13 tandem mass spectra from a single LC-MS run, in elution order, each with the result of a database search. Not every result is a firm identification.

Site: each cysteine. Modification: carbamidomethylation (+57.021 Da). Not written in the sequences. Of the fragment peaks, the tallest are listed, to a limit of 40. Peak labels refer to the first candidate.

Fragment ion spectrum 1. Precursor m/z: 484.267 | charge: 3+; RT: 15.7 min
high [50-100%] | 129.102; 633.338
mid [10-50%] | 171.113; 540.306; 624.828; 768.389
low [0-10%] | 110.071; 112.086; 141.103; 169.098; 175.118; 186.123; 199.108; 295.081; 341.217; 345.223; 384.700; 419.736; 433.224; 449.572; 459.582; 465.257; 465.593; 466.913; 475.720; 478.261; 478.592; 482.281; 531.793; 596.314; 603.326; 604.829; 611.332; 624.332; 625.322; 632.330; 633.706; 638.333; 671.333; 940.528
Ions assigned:
110.071 → immonium H
112.086 → immonium R-NH3
169.098 → b2-NH3
171.113 → internal GI
175.118 → y1
186.123 → b2
345.223 → y3
419.736 → y7++
465.257 → y4-NH3
478.261 → parent-H2O+++
478.592 → parent-NH3+++
482.281 → y4
531.793 → y9-NH3++
540.306 → y9++
604.829 → y10++
611.332 → y5
624.332 → y11-H2O++
624.828 → y11-NH3++
633.338 → y11++
Peptide: GKGEQIAREHGIR - very high, 99%
Formula: C60H103N23O19 | Theoretical neutral mass: 1449.7801 Da | Residues whose order the peaks leave open: G1-K2, Q5-I6, A7-R8, G11-I12

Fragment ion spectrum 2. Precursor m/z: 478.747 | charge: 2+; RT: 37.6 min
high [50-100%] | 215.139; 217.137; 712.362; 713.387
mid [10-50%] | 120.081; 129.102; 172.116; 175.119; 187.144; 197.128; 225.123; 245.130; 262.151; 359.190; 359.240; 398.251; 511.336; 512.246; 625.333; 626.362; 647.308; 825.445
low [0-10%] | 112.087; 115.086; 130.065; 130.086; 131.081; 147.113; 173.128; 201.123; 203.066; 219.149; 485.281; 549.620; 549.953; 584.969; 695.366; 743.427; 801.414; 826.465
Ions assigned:
112.087 → immonium R-NH3
175.119 → y1
217.137 → a2
245.130 → b2
262.151 → y2
512.246 → y4
625.333 → y5
712.362 → y6
825.445 → y7
Peptide: MISLSYSR - very high, 99%
Formula: C41H69N11O13S | Theoretical neutral mass: 955.4797 Da | Residues whose order the peaks leave open: S5-Y6

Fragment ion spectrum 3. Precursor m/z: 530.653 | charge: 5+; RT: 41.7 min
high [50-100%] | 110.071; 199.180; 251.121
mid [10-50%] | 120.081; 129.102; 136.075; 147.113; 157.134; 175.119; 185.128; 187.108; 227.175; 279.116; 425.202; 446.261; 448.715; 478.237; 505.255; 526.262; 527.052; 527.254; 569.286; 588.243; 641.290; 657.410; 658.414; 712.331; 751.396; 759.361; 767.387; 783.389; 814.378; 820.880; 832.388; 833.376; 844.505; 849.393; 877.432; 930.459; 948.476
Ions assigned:
110.071 → immonium H
136.075 → immonium Y
157.134 → internal LA-CO
175.119 → y1
185.128 → internal LA
425.202 → y7++
448.715 → b8++
505.255 → b9++
526.262 → y4
527.052 → parent-H2O^5
527.254 → parent-NH3^5
569.286 → b11++
641.290 → y5
712.331 → y6
759.361 → b7
820.880 → y14++
849.393 → y7
877.432 → y15++
Peptide: RGTESLDHLAGLSHYYHADTSYR - high, 90%
Formula: C115H169N35O38 | Theoretical neutral mass: 2648.2368 Da | Residues whose order the peaks leave open: R1-D7, A10-G11, L12-Y16, T20-Y22

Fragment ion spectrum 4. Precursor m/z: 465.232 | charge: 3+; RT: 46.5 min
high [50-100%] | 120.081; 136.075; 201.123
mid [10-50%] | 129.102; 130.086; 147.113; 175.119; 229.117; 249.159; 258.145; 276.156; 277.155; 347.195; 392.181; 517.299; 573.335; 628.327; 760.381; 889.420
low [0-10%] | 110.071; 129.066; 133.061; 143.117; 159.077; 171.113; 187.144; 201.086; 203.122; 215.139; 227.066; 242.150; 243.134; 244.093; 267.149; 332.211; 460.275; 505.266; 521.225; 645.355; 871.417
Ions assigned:
129.102 → y1-H2O
130.086 → y1-NH3
136.075 → immonium Y
143.117 → internal GL-CO
147.113 → y1
171.113 → internal GL
201.086 → internal AE
201.123 → a2
215.139 → internal LE-CO
229.117 → b2
242.150 → internal GLA
243.134 → internal LE
244.093 → internal DQ
249.159 → internal LY-CO
258.145 → y2-H2O
276.156 → y2
277.155 → internal LY
347.195 → y3
392.181 → b3
460.275 → y4
505.266 → b4
517.299 → y5
521.225 → internal YLED
628.327 → y6-NH3
645.355 → y6
760.381 → y7
871.417 → y8-H2O
889.420 → y8
Peptide: DLYLEDQGLAEK - very high, 99%
Formula: C61H96N14O23 | Theoretical neutral mass: 1392.6773 Da | Residues whose order the peaks leave open: D1-L2

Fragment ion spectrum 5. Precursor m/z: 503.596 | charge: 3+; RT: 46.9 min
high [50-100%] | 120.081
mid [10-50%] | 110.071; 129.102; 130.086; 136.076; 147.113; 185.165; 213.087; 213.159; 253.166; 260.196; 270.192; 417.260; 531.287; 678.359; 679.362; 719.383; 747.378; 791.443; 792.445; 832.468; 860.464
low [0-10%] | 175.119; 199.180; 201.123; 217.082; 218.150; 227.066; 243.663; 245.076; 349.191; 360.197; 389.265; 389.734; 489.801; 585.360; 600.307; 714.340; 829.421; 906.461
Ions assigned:
120.081 → immonium F
129.102 → y1-H2O
130.086 → y1-NH3
147.113 → y1
199.180 → a2
260.196 → y2
832.468 → a7
860.464 → b7
Peptide: IIRSENFEEMLK - high, 90%
Formula: C66H109N17O21S | Theoretical neutral mass: 1507.7705 Da | Residues whose order the peaks leave open: I1-F7, E8-M10

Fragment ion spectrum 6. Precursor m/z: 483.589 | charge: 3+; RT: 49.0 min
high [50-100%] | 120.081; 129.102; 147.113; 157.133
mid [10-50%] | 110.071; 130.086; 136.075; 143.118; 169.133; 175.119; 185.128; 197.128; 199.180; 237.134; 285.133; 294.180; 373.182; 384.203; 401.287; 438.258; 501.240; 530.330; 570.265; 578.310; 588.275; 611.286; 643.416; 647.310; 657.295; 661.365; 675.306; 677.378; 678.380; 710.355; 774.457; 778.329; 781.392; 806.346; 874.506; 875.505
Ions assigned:
175.119 → y1
373.182 → b3
401.287 → y3
501.240 → b4
530.330 → y4
570.265 → b5-H2O
588.275 → b5
643.416 → y5
647.310 → a6
657.295 → b6-H2O
675.306 → b6
774.457 → y6
806.346 → b7
Peptide: RSEQSSMLELLR - very high, 99%
Formula: C59H105N19O21S | Theoretical neutral mass: 1447.7453 Da | Residues whose order the peaks leave open: R1-E3

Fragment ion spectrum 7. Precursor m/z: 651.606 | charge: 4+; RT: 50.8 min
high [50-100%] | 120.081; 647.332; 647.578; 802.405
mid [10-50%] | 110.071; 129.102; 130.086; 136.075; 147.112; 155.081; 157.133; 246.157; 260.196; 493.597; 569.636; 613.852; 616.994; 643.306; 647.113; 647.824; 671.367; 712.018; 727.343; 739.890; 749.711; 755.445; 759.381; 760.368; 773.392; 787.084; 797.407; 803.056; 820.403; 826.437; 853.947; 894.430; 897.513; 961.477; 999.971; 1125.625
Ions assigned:
110.071 → immonium H
246.157 → y2
493.597 → y13+++
569.636 → y15+++
613.852 → y11++
616.994 → y17+++
647.113 → parent-H2O++++
671.367 → y12++
739.890 → y13++
755.445 → b7
797.407 → y14++
853.947 → y15++
897.513 → b9
1125.625 → b11
Peptide: RIVITGDAALDHDQALAQAIREAR - high, 90%
Formula: C110H187N37O36 | Theoretical neutral mass: 2602.3939 Da | Residues whose order the peaks leave open: R1-D7, Q14-E22, A23-R24

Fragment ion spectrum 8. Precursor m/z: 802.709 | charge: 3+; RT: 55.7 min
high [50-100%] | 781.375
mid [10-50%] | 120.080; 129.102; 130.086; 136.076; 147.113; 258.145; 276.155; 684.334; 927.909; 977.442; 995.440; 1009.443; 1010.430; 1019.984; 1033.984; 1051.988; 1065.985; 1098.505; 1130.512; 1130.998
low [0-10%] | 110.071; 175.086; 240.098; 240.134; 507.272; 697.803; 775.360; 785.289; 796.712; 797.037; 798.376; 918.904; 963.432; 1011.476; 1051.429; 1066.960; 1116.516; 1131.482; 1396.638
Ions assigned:
120.080 → immonium F
129.102 → y1-H2O
130.086 → y1-NH3
136.076 → immonium Y
147.113 → y1
258.145 → y2-H2O
276.155 → y2
507.272 → y8++
781.375 → parent-CH4SO+++
796.712 → parent-H2O+++
797.037 → parent-NH3+++
918.904 → b16-H2O++
927.909 → b16++
1009.443 → b17++
1051.429 → b9
1065.985 → b18++
1130.512 → b19++
Peptide: ASERAEM[Oxidation]MELNDRFASYIEK - low, 50%; or ASERAEMM[Oxidation]ELNDRFASYIEK - low, 40%

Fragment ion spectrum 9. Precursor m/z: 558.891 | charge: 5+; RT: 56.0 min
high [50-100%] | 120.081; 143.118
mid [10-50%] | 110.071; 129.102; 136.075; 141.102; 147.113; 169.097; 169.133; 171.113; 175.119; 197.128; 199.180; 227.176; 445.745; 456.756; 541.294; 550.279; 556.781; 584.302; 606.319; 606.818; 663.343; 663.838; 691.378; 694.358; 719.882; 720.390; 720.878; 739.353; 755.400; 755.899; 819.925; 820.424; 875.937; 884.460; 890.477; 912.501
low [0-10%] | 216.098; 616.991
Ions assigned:
110.071 → immonium H
120.081 → immonium F
175.119 → y1
456.756 → y8++
912.501 → y8
Peptide: LVHELVSGDREQDPGFVPAFLATHR - low, 60%; or other - low, 40%

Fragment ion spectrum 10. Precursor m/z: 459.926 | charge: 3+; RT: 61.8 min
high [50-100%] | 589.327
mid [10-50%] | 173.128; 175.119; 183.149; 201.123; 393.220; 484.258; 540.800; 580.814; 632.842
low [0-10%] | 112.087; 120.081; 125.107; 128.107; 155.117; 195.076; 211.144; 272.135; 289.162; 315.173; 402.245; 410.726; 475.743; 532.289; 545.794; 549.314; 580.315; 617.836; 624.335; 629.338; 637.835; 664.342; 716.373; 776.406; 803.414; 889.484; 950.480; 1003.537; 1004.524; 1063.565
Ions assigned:
112.087 → immonium R-NH3
120.081 → immonium F
173.128 → a2
175.119 → y1
183.149 → internal PI-CO
201.123 → b2
211.144 → internal PI
272.135 → y2-NH3
289.162 → y2
393.220 → y9+++
402.245 → y3
410.726 → y6++
475.743 → y7-NH3++
484.258 → y7++
532.289 → y4-NH3
540.800 → y8++
549.314 → y4
580.814 → y9-NH3++
589.327 → y9++
624.335 → y10-NH3++
629.338 → internal PIFRD
632.842 → y10++
664.342 → y5
776.406 → internal PIFRDF
803.414 → y6-NH3
950.480 → y7-NH3
1063.565 → y8-NH3
Peptide: LSPIFRDFLNR - very high, 99%
Formula: C64H100N18O16 | Theoretical neutral mass: 1376.7565 Da | Residues whose order the peaks leave open: none

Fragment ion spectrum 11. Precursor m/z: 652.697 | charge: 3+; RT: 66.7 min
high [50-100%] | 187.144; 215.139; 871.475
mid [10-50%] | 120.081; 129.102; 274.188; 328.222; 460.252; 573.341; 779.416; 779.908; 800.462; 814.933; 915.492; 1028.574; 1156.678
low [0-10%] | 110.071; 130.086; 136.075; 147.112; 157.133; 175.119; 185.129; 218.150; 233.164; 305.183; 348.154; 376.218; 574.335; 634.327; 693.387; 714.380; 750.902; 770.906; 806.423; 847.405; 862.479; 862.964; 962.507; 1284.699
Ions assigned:
157.133 → internal LA-CO
175.119 → y1
185.129 → internal LA
187.144 → a2
215.139 → b2
274.188 → y2
328.222 → b3
460.252 → y4
573.341 → y5
693.387 → y12++
750.902 → y13++
770.906 → y14-NH3++
779.416 → y14++
800.462 → y7
806.423 → y15-NH3++
814.933 → y15++
862.479 → y16-H2O++
862.964 → y16-NH3++
871.475 → y16++
915.492 → y8
1028.574 → y9
1156.678 → y10
Peptide: TLLAGDTQKLDNLLGEVR - very high, 99%
Formula: C84H146N24O29 | Theoretical neutral mass: 1955.0688 Da | Residues whose order the peaks leave open: T1-L2, T7-Q8, N12-L13, G15-E16

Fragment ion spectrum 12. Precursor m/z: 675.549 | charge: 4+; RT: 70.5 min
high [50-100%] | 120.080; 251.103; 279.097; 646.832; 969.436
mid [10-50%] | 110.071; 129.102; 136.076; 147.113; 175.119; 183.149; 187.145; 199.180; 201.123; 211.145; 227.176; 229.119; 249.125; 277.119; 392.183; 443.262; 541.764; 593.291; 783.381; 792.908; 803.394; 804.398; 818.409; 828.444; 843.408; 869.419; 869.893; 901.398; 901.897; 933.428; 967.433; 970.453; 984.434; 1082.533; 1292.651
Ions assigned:
110.071 → immonium H
120.080 → immonium F
136.076 → immonium Y
175.119 → y1
183.149 → internal PL-CO
199.180 → internal LI-CO
201.123 → internal EV-CO
211.145 → internal PL
227.176 → internal LI
229.119 → internal EV
249.125 → internal FE-CO
251.103 → a2
277.119 → internal FE
279.097 → b2
392.183 → b3
541.764 → y9++
646.832 → y11++
783.381 → y6
901.398 → y15++
901.897 → y15++ 13C
969.436 → y8
1082.533 → y9
1292.651 → y11
Peptide: DYIFEVMDCSM[Oxidation]PLIGEHQVEDR - moderate, 80%; or DYIFEVM[Oxidation]DCSMPLIGEHQVEDR - very low, 10%

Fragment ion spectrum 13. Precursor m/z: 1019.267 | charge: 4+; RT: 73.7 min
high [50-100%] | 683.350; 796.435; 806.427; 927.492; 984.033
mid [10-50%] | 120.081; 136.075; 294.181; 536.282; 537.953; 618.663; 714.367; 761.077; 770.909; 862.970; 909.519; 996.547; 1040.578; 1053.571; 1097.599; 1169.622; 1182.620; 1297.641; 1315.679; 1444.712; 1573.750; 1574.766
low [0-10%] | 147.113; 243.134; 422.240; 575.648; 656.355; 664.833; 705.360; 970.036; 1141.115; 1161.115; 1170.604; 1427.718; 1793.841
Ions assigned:
120.081 → immonium F
136.075 → immonium Y
147.113 → y1
243.134 → internal LE
294.181 → y2
422.240 → y3
536.282 → y4
537.953 → b16+++
575.648 → b17+++
618.663 → b18+++
656.355 → b19+++
664.833 → b13++
683.350 → y5
705.360 → b14-H2O++
714.367 → b14++
761.077 → b22+++
770.909 → b15++
796.435 → y6
806.427 → b16++
862.970 → b17++
909.519 → y7
927.492 → b18++
984.033 → b19++
996.547 → y8
1040.578 → b20++
1053.571 → y9
1097.599 → b21++
1141.115 → b22++
1161.115 → b23-NH3++
1169.622 → b23++
1182.620 → y10
1297.641 → y11
1315.679 → b25++
1427.718 → b14
1444.712 → y12
1573.750 → y13
1574.766 → b30-NH3++
1793.841 → y15
Peptide: DVGRKPPTFGDASVIALELLNSGYEFDEGSIIFNQFK - very high, 99%
Formula: C186H281N45O58 | Theoretical neutral mass: 4073.0422 Da | Residues whose order the peaks leave open: D1-S13

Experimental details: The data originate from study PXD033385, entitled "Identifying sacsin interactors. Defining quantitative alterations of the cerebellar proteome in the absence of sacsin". The study's record names Homo sapiens and Mus musculus. Sample conditions: strain: C57BL/6; material: cerebellum; genotype: Sacs knockout; extract: whole tissue lysate (8 M urea); method: Orbitrap Exploris 480. Cleaved with trypsin. The fragments were produced by HCD.